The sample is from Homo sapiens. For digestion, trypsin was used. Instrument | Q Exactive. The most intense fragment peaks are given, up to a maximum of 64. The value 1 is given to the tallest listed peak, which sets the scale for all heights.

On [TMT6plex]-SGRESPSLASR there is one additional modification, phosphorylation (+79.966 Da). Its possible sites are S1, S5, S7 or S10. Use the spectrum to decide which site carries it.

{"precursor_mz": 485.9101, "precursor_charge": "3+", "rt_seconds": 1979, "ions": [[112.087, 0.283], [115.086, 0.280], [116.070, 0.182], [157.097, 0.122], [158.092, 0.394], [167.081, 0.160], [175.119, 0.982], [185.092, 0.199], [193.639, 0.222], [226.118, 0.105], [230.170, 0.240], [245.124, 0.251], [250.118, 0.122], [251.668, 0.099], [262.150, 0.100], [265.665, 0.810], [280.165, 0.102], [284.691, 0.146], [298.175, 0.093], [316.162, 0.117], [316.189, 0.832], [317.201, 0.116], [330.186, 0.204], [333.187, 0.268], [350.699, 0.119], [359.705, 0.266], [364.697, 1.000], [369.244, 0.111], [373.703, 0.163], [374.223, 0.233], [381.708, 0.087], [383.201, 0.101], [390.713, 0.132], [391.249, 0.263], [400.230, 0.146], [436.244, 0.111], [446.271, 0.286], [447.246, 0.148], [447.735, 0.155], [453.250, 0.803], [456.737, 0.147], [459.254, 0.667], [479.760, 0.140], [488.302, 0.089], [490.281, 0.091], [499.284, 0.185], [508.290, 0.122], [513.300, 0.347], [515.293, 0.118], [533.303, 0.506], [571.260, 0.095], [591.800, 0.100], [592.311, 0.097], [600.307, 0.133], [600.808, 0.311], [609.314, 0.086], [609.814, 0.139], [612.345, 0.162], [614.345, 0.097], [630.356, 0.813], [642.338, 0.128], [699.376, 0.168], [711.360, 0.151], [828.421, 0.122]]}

Take y(5) at 533.303 and y(6) at 630.356: this evidence fits S5 and not S7. There is a fit between b(3)(2+) at 265.665, b(4)(2+) at 330.186 and b(2) at 374.223 and S5, and none between b(3)(2+) at 265.665, b(4)(2+) at 330.186 and b(2) at 374.223 and S1. Supporting ion data: y(4) at 446.271, y(5) at 533.303 and y(6) at 630.356. Fit: S5, not S10. The modification sits at S5, so the peptide is [TMT6plex]-SGRES[Phospho]PSLASR.

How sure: secure, 99%
Peaks accounted for: 364.697 b(5)-98(2+) | 175.119 y(1) | 630.356 y(6) | 265.665 b(3)(2+) | 453.250 p-98(3+) | 533.303 y(5) | 158.092 y(1)-17 | 513.300 b(3)-17 | 446.271 y(4) | 112.087 Imm-R-17 | 333.187 y(3) | 245.124 y(2)-17 | 230.170 whole tag | 374.223 b(2) | 330.186 b(4)(2+) | 185.092 PS internal | 699.376 y(7)-98 | 612.345 y(6)-18 | 167.081 PS-18 internal | 456.737 b(7)-98(2+) | 642.338 b(4)-17 | 828.421 y(8)-98 | 157.097 PS-28 internal | 515.293 y(5)-18 | 316.162 y(3)-17 | 317.201 b(1) | 280.165 PSL-18 internal | 262.150 y(2) | 592.311 b(10)-98(2+) | 298.175 PSL internal